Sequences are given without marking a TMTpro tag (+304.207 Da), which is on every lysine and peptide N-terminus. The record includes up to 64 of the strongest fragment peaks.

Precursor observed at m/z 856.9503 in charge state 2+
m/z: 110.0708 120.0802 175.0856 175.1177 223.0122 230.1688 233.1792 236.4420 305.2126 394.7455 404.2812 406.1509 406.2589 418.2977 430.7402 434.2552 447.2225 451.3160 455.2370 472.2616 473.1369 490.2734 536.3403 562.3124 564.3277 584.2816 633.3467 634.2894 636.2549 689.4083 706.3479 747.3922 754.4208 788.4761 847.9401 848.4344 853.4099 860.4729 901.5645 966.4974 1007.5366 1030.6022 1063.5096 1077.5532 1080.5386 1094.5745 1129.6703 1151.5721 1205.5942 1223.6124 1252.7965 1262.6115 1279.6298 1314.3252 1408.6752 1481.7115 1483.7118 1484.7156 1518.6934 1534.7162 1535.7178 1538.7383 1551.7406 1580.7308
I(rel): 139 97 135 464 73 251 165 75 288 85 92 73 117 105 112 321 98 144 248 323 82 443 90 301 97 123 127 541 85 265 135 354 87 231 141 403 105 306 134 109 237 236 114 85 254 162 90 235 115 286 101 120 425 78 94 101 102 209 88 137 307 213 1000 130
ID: EQANLFSEW(ox)LR (fair, 75%)
Measured neutral mass: 1711.886 Da
Fragment ions: 175.1177 y1 | 490.2734 y3 | 1279.6298 y10 | 848.4344 parent-NH3^2 | 747.3922 b4 | 472.2616 y3-H2O | 434.2552 b1 | 860.4729 b5 | 562.3124 b2 | 305.2126 tag ion | 1223.6124 b8 | 1080.5386 y8 | 1007.5366 b6 | 1151.5721 y9 | 1094.5745 b7 | 847.9401 parent-H2O^2 | 706.3479 y5 | 633.3467 b3 | 1262.6115 y10-NH3 | 406.2589 a1 | 1205.5942 b8-H2O | 1063.5096 y8-NH3 | 966.4974 y7 | 853.4099 y6 | 120.0802 immonium F | 1408.6752 b9-NH3 | 1077.5532 b7-NH3

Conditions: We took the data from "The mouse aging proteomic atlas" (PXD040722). The sample was sourced from Mus musculus. The proteins were cleaved with trypsin. Source instrument: Orbitrap Fusion Lumos.